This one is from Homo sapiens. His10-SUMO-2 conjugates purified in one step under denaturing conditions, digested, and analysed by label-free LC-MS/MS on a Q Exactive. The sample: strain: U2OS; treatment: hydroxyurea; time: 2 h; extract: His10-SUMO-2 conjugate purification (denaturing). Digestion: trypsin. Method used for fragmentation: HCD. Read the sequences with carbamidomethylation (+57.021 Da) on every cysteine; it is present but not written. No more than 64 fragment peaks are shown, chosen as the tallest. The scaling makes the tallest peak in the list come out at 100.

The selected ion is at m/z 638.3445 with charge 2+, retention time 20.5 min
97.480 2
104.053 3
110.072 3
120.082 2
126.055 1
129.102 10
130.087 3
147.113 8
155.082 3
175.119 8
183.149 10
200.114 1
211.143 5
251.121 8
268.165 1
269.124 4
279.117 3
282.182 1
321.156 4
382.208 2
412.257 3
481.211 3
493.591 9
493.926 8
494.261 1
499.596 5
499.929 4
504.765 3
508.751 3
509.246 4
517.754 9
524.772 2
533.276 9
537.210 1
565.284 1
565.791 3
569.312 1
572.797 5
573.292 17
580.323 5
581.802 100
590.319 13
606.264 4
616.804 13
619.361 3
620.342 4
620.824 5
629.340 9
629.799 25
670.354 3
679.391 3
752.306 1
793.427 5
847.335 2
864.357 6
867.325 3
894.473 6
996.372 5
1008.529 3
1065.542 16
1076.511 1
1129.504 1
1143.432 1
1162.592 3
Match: LPGNTNVNYRK
How sure: 99%
Molecular formula: C55H90N18O17 | Calculated monoisotopic mass: 1274.6731 Da | Precursor error: +1.0 ppm | Share of listed intensity explained: 56% | Protein: Nucleosome-remodeling factor subunit BPTF (BPTF, Q12830) | Location: 1049-1059 | Species: Homo sapiens
Assigned peaks:
y1-H2O 129.102
y1-NH3 130.087
y1 147.113
int. PG 155.082
a2 183.149
b2 211.143
b3 268.165
int. PGN 269.124
b4 382.208
y8++ 504.765
y9-NH3++ 524.772
y9++ 533.276
b10++ 565.284
y10-H2O++ 572.797
y10-NH3++ 573.292
y4 580.323
y10++ 581.802
prec-H2O++ 629.340
y5 679.391
y6 793.427
y7 894.473
y8 1008.529
y9 1065.542
y10 1162.592